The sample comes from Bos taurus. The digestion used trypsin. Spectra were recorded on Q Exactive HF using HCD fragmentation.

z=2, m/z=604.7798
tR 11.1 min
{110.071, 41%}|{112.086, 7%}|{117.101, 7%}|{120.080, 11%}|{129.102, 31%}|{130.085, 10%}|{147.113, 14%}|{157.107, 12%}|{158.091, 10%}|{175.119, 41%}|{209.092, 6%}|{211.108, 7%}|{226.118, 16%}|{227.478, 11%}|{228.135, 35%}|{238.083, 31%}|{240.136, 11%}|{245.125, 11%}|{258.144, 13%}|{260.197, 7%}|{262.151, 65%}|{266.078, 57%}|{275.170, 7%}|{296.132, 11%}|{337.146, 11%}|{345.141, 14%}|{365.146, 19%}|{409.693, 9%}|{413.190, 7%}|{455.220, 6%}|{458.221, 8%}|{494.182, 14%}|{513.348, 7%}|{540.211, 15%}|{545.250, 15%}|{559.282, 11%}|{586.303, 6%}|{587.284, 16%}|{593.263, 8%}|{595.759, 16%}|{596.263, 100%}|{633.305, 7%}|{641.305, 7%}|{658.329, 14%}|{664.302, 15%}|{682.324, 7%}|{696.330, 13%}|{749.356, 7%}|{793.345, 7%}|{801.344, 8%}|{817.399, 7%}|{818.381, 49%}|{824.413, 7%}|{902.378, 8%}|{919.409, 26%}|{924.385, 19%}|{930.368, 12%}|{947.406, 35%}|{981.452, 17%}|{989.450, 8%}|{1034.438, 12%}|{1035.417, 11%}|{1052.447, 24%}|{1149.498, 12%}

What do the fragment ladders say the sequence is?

The precursor ion (m/z 604.7798, charge 2+) has a neutral mass of 1207.545 Da.

Here is the y series, read from the C-terminus and starting from water plus a proton (19.018):
y1 175.119: +156.101 = R
y2 262.151: +87.032 = S
y 664.302: +402.151 = residues left unassigned
y 793.345: +129.043 = E
y 924.385: +131.040 = M
y 1052.447: +128.062 = Q
From the final y ion to the whole peptide (MH+): 156.11 = R

Reading from the N-terminal end, the b series starts at a proton (1.007):
b 545.250: +544.243 = residues left unassigned
b 658.329: +113.079 = L/I
b 947.406: +289.077 = a mass that would fit C(+57.02) + E
b 1034.438: +87.032 = S
How far from the last b ion to MH+ minus water? 156.10 = R

Together the steps give RQMEL<gap 289.077>SR, with each open stretch written as its mass. Each L may be isoleucine.

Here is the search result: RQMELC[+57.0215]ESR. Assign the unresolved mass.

289.077 = C[+57.0215]E (calculated 289.073)
The whole peptide comes to 1207.544 Da, against 1207.545 measured.

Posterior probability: 99%
Peak identities: 112.086 -> imm R-NH3 | 157.107 -> y1-H2O | 158.091 -> y1-NH3 | 175.119 -> y1 | 245.125 -> y2-NH3 | 262.151 -> y2 | 409.693 -> b6++ | 545.250 -> b4 | 596.263 -> precursor-NH3++ | 641.305 -> b5-NH3 | 658.329 -> b5 | 664.302 -> y5 | 793.345 -> y6 | 801.344 -> b6-NH3 | 919.409 -> a7 | 924.385 -> y7 | 930.368 -> b7-NH3 | 947.406 -> b7 | 1034.438 -> b8 | 1035.417 -> y8-NH3 | 1052.447 -> y8